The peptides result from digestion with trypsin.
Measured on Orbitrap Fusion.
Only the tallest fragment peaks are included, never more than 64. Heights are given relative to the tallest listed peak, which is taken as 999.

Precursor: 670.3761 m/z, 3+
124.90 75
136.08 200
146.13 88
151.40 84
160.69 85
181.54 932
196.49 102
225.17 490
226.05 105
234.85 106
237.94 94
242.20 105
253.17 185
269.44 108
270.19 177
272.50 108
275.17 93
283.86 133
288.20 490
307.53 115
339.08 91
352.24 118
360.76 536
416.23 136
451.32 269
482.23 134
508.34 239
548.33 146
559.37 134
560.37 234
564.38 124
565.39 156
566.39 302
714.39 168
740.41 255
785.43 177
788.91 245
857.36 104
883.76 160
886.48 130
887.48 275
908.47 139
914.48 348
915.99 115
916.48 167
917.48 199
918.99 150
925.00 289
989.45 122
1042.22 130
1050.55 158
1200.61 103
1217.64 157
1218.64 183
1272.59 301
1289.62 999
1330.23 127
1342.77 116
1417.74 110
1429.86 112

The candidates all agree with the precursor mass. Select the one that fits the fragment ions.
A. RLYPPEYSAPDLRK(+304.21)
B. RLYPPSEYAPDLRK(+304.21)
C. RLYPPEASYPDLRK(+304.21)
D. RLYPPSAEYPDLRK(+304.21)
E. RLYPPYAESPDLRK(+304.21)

Answer: D, RLYPPSAEYPDLRK(+304.21). Tally of matched b and y ions: 5 for A, 6 for B, 7 for C, 9 for D and 5 for E.

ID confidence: 0.99
Fragment assignments: 136.08 is imm. Y, 242.20 is a2, 253.17 is b2-NH3, 270.19 is b2, 352.24 is y3-NH3²⁺, 360.76 is y3²⁺, 416.23 is b3-NH3, 451.32 is y1, 482.23 is int PPSAE, 548.33 is y6²⁺, 714.39 is b6, 740.41 is y10²⁺, 785.43 is b7, 886.48 is a8, 914.48 is b8, 1272.59 is b11-NH3, 1289.62 is b11